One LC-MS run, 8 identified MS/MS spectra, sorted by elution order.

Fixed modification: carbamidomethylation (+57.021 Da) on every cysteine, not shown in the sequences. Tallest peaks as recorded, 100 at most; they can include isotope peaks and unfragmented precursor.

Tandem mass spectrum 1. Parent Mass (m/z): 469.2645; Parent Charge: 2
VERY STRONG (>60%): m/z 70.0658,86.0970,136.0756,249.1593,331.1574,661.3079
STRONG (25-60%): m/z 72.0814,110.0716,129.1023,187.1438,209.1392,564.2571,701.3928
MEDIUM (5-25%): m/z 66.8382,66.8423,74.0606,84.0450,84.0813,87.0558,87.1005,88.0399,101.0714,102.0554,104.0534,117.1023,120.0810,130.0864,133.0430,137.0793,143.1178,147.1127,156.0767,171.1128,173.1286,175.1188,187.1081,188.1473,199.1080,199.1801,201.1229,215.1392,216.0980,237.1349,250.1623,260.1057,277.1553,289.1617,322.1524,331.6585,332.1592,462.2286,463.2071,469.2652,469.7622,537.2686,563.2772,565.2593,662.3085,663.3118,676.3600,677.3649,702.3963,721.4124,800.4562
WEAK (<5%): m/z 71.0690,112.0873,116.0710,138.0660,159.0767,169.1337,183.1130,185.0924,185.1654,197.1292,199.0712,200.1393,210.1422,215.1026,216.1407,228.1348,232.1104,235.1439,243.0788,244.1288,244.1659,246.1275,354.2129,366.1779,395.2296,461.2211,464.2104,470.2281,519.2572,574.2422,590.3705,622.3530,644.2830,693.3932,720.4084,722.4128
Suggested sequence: HVGLLENR, 0.95
Formula: C40H68N14O12
Peak labels:
- immonium V, 72.0814
- immonium E-H2O, 84.0450
- immonium L/I, 86.0970
- immonium N, 87.0558
- immonium L/I iso1, 87.1005
- immonium E, 102.0554
- immonium H, 110.0716
- immonium R-NH3, 112.0873
- y1+, 175.1188
- a2+, 209.1392
- a2+ iso1, 210.1422
- b2+, 237.1349
- y2+, 289.1617
- precursor++, 469.2652
- precursor++ iso1, 469.7622
- y6+, 701.3928
- y6+ iso1, 702.3963
- y7+, 800.4562

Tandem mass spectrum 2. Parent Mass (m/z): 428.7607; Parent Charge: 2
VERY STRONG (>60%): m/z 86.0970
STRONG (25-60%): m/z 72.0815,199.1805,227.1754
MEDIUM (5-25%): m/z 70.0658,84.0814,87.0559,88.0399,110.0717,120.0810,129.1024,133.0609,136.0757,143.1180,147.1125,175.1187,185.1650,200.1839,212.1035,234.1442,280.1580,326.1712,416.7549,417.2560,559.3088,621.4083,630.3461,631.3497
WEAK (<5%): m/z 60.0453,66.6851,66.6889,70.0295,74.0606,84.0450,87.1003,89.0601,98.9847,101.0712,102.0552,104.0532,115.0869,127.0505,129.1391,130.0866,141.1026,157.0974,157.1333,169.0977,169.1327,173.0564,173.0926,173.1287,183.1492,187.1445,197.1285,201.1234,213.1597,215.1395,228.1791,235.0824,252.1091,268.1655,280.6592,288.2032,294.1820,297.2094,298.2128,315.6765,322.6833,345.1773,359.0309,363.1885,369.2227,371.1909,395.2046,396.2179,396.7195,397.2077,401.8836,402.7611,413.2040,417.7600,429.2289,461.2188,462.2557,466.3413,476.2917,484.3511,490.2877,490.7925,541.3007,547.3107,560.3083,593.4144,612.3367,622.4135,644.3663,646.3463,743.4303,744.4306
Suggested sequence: LLAPVESK, 0.99
Formula: C39H69N9O12
Peak labels:
- immonium S, 60.0453
- immonium P, 70.0658
- immonium V, 72.0815
- immonium E-H2O, 84.0450
- immonium K-NH3, 84.0814
- immonium L/I, 86.0970
- immonium L/I iso1, 87.1003
- immonium E, 102.0552
- y1-H2O+, 129.1024
- y1-NH3+, 130.0866
- int(AP-CO), 141.1026
- y1+, 147.1125
- int(AP), 169.0977
- int(PV-CO), 169.1327
- int(PV), 197.1285
- a2+, 199.1805
- a2+ iso1, 200.1839
- b2+, 227.1754
- b2+ iso1, 228.1791
- y2+, 234.1442
- int(APV), 268.1655
- y5++, 280.1580
- y5++ iso1, 280.6592
- y6++, 315.6765
- int(PVE), 326.1712
- y3-H2O+, 345.1773
- y3+, 363.1885
- int(APVE), 397.2077
- int(PVES), 413.2040
- y4+, 462.2557
- y5-H2O+, 541.3007
- y5+, 559.3088
- y5+ iso1, 560.3083
- y6-H2O+, 612.3367
- y6+, 630.3461
- y6+ iso1, 631.3497
- y7+, 743.4303
- y7+ iso1, 744.4306

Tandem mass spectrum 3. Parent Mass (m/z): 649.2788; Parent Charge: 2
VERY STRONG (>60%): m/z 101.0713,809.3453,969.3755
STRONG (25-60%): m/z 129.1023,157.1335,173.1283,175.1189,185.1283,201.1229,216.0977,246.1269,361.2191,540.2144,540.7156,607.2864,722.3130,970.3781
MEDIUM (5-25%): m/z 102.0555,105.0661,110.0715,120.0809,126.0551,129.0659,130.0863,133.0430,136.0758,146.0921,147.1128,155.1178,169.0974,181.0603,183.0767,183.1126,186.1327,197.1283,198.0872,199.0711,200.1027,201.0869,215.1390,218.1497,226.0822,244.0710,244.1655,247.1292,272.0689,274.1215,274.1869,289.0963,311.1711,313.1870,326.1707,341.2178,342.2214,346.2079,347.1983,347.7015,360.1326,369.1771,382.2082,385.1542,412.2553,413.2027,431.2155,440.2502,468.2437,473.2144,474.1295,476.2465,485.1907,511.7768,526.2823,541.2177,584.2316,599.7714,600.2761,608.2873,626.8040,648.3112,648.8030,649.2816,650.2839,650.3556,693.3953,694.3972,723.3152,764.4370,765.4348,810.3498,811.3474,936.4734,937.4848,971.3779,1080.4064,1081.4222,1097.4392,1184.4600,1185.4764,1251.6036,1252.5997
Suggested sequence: LSQCSDMDSVR, 0.99
Formula: C49H84N16O21S2
Peak labels:
- immonium Q, 101.0713
- immonium C(cam), 133.0430
- a2+, 173.1283
- y1+, 175.1189
- b2-H2O+, 183.1126
- b2+, 201.1229
- y2+, 274.1869
- b3-H2O+, 311.1711
- y3+, 361.2191
- y4+, 476.2465
- y8++, 485.1907
- y9-H2O++, 540.2144
- y9-H2O++ iso1, 540.7156
- y9-H2O++ iso2, 541.2177
- y5+, 607.2864
- y5+ iso1, 608.2873
- precursor++, 649.2816
- y6+, 722.3130
- y6+ iso1, 723.3152
- y7+, 809.3453
- y7+ iso1, 810.3498
- y7+ iso2, 811.3474
- y8+, 969.3755
- y8+ iso1, 970.3781
- y8+ iso2, 971.3779
- y9-NH3+, 1080.4064
- y9+, 1097.4392
- y10+, 1184.4600

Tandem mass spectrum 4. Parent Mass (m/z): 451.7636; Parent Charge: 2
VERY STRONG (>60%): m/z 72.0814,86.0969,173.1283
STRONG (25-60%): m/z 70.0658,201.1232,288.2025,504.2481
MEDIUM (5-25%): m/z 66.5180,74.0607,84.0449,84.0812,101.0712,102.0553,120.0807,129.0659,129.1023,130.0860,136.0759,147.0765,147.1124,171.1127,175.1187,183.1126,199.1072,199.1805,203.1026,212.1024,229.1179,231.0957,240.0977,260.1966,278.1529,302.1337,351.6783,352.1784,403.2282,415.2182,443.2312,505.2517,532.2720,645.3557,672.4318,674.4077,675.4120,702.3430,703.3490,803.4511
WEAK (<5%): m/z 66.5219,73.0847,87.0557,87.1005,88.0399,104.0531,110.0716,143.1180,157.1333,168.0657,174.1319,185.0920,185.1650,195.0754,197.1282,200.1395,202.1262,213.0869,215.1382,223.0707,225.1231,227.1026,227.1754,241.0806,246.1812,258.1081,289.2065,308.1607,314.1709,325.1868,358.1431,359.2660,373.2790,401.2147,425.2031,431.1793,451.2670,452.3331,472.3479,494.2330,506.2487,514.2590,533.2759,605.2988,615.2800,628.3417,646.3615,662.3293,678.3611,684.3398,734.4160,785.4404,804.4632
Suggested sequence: TEAELIVK, 0.85; else VESDVILK, 0.10
Formula: C40H71N9O14
Peak labels (first sequence):
- immonium V, 72.0814
- immonium V iso1, 73.0847
- a1+, 74.0607
- immonium E-H2O, 84.0449
- immonium K-NH3, 84.0812
- immonium L/I, 86.0969
- immonium L/I iso1, 87.1005
- immonium E, 102.0553
- y1-H2O+, 129.1023
- y1-NH3+, 130.0860
- y1+, 147.1124
- a2+, 203.1026
- b2-H2O+, 213.0869
- b2+, 231.0957
- y2+, 246.1812
- b3+, 302.1337
- int(AEL), 314.1709
- y3+, 359.2660
- b4+, 431.1793
- y4+, 472.3479
- y6+, 672.4318

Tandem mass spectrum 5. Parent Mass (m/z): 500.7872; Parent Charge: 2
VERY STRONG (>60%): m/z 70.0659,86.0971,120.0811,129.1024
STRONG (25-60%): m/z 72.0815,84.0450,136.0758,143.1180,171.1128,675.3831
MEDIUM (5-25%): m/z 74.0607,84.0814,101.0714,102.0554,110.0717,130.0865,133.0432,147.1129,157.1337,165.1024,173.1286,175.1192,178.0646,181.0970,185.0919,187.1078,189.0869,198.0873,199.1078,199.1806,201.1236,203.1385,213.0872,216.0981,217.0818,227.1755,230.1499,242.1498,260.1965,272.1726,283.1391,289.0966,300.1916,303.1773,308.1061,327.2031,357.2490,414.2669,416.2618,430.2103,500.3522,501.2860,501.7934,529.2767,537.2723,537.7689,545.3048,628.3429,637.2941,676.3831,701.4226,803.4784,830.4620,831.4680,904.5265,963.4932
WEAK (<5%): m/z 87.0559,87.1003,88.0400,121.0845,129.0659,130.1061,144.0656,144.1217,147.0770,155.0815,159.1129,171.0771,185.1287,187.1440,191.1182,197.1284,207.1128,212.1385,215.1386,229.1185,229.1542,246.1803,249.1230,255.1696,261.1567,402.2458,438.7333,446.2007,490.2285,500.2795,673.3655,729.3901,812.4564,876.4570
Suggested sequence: AVESSLGPLK, 0.99
Formula: C44H77N11O15
Peak labels:
- immonium P, 70.0659
- immonium V, 72.0815
- immonium E-H2O, 84.0450
- immonium K-NH3, 84.0814
- immonium L/I, 86.0971
- immonium L/I iso1, 87.1003
- immonium E, 102.0554
- y1-H2O+, 129.1024
- y1-NH3+, 130.0865
- y1-H2O+ iso1, 130.1061
- a2+, 143.1180
- a2+ iso1, 144.1217
- y1+, 147.1129
- b2+, 171.1128
- y2+, 260.1965
- y3+, 357.2490
- y4+, 414.2669
- y7+, 701.4226
- y8-H2O+, 812.4564
- y8+, 830.4620
- y8+ iso1, 831.4680

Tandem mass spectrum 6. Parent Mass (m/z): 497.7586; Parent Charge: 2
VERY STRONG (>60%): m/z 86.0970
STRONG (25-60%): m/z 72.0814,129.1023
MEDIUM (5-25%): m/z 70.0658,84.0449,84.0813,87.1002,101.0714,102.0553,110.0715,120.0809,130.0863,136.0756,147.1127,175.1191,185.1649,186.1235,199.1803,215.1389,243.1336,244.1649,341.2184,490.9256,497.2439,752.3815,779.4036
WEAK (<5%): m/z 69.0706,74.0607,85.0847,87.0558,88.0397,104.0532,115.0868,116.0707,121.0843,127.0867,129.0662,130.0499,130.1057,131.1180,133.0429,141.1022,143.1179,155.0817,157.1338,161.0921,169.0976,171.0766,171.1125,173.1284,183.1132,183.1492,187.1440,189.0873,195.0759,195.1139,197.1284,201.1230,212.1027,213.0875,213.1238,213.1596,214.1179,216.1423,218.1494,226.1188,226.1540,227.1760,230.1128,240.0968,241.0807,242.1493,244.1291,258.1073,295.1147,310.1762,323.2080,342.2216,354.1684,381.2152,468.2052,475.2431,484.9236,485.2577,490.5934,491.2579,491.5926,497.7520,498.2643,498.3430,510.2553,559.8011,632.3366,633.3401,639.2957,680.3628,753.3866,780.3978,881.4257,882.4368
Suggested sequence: LELEEAYK, 0.99
Formula: C45H71N9O16
Peak labels:
- immonium E-H2O, 84.0449
- immonium K-NH3, 84.0813
- immonium K-NH3 iso1, 85.0847
- immonium L/I, 86.0970
- immonium L/I iso1, 87.1002
- immonium E, 102.0553
- y1-H2O+, 129.1023
- y1-NH3+, 130.0863
- y1-H2O+ iso1, 130.1057
- immonium Y, 136.0756
- y1+, 147.1127
- a2+, 215.1389
- a2+ iso1, 216.1423
- b2+, 243.1336
- y2+, 310.1762
- y3+, 381.2152
- b4+, 485.2577
- y4+, 510.2553
- y5+, 639.2957
- y6+, 752.3815
- y6+ iso1, 753.3866
- y7+, 881.4257
- y7+ iso1, 882.4368

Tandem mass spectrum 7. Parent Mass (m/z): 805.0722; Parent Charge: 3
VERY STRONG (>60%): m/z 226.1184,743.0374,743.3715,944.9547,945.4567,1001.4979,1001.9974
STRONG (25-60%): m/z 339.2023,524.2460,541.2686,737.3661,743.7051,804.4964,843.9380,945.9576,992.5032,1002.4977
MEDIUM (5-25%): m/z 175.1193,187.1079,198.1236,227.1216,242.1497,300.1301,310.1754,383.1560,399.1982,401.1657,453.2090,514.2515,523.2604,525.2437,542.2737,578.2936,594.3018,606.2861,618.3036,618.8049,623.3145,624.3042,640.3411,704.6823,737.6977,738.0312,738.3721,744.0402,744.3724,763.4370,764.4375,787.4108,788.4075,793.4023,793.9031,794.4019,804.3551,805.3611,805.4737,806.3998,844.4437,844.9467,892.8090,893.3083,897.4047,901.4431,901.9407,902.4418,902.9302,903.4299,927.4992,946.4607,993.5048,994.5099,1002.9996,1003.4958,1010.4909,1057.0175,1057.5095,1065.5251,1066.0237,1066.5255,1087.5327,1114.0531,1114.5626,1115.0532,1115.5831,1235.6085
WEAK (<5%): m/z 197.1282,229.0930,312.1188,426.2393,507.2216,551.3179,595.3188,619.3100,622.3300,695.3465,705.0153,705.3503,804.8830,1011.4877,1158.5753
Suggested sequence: SVPQISDTPGARPDPASGEQIYK, 0.99
Formula: C104H165N29O37
Peak labels:
- b2+, 187.1079
- int(PGA), 226.1184
- int(PGA) iso1, 227.1216
- y2+, 310.1754
- int(PQI), 339.2023
- int(SDTP), 401.1657
- y4+, 551.3179
- int(PGARPD), 594.3018
- y21+++, 743.0374
- y21+++ iso1, 743.3715
- y21+++ iso2, 743.7051
- y21+++ iso3, 744.0402
- y15++, 793.4023
- y15++ iso1, 793.9031
- y15++ iso2, 794.4019
- y17++, 901.4431
- y17++ iso1, 901.9407
- y17++ iso2, 902.4418
- y18++, 944.9547
- y18++ iso1, 945.4567
- y18++ iso2, 945.9576
- y18++ iso3, 946.4607
- y9+, 992.5032
- y9+ iso1, 993.5048
- y9+ iso2, 994.5099
- y19++, 1001.4979
- y19++ iso1, 1001.9974
- y19++ iso2, 1002.4977
- y19++ iso3, 1002.9996
- y20-NH3++, 1057.0175
- y20++, 1065.5251
- y20++ iso1, 1066.0237
- y20++ iso2, 1066.5255
- y21++, 1114.0531
- y21++ iso1, 1114.5626

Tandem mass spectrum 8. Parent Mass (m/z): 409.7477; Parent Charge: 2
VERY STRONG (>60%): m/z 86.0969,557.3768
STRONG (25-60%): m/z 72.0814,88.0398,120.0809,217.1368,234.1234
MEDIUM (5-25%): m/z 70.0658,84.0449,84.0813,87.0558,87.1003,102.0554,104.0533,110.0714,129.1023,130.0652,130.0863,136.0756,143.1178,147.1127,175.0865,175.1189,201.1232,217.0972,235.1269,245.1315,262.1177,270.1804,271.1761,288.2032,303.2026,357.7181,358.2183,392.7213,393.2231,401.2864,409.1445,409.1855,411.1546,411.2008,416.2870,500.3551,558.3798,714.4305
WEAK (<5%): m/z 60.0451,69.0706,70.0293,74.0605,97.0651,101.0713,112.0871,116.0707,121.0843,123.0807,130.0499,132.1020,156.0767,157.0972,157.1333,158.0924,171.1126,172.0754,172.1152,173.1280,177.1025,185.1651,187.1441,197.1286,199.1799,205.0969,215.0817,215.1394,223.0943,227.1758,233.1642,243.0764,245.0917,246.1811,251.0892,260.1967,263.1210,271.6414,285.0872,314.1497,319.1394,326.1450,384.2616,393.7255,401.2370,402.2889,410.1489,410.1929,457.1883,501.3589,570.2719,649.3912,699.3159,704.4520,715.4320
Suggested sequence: NFGVLLR, 0.99
Formula: C38H63N11O9
Peak labels:
- immonium V, 72.0814
- immonium L/I, 86.0969
- a1+, 87.0558
- immonium L/I iso1, 87.1003
- immonium R-NH3, 112.0871
- immonium F, 120.0809
- immonium F iso1, 121.0843
- int(GV-CO), 129.1023
- int(GV), 157.0972
- y1-NH3+, 158.0924
- y1+, 175.1189
- int(FG-CO), 177.1025
- int(LL-CO), 199.1799
- int(FG), 205.0969
- int(LL), 227.1758
- a2+, 234.1234
- a2+ iso1, 235.1269
- b2-NH3+, 245.0917
- b2+, 262.1177
- b2+ iso1, 263.1210
- int(GVL), 270.1804
- y2-NH3+, 271.1761
- y2+, 288.2032
- b3+, 319.1394
- y3-NH3+, 384.2616
- precursor-NH3++, 401.2370
- y3+, 401.2864
- y3+ iso1, 402.2889
- y4+, 500.3551
- y4+ iso1, 501.3589
- y5+, 557.3768
- y5+ iso1, 558.3798
- y6+, 704.4520
Apparently also in the isolation window: STHMLEIIGVK [z=3] - y1+ 147.1127, y2+ 246.1811, y3+ 303.2026, b3+ 326.1450, y4+ 416.2870, b4+ 457.1883, b5+ 570.2719, b6+ 699.3159

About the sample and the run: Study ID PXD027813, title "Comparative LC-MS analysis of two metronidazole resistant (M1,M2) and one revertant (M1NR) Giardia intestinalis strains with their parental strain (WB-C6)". The sample is from Giardia lamblia ATCC 50803. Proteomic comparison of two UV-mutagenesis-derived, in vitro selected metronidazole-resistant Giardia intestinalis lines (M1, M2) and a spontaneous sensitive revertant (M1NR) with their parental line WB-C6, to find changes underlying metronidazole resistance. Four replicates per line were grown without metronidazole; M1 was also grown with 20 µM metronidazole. Trophozoites grown to 80% confluence in TYI-S-33, PBS-washed pellets lysed in octyl glucopyranoside/6 M urea, reduced, alkylated, on-filter trypsin digest; label-free 150 min C18 reversed-phase gradient on Q Exactive Plus Orbitrap. Digestion of the proteins employed trypsin. Fragment spectra were generated by HCD and measured on Q Exactive Plus.